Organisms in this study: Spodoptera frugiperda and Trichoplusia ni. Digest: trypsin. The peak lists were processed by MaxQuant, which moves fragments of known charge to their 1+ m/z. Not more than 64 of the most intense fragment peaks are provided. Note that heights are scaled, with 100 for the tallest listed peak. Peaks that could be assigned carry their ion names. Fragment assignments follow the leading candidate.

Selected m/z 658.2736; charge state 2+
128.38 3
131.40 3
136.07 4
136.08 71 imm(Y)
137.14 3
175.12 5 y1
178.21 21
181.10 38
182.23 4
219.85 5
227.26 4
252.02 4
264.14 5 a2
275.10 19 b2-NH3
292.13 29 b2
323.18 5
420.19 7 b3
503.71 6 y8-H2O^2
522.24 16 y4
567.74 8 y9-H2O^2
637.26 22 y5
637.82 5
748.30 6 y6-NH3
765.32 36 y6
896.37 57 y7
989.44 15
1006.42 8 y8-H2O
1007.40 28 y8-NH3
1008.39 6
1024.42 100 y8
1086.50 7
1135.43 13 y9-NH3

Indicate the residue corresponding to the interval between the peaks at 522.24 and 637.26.
The residue matching the gap of 115.02 is aspartate (D), residue mass 115.03.

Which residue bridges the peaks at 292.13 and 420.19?
The gap amounts to 128.06; the matching residue is glutamine (Q) at residue mass 128.06.

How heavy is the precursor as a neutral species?
Multiplying (m/z − 1.00728) by 2 gives a neutral mass of 1314.533 Da.

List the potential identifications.
YQQMQDEMSR
ID confidence: 0.99

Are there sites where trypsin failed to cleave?
There are none.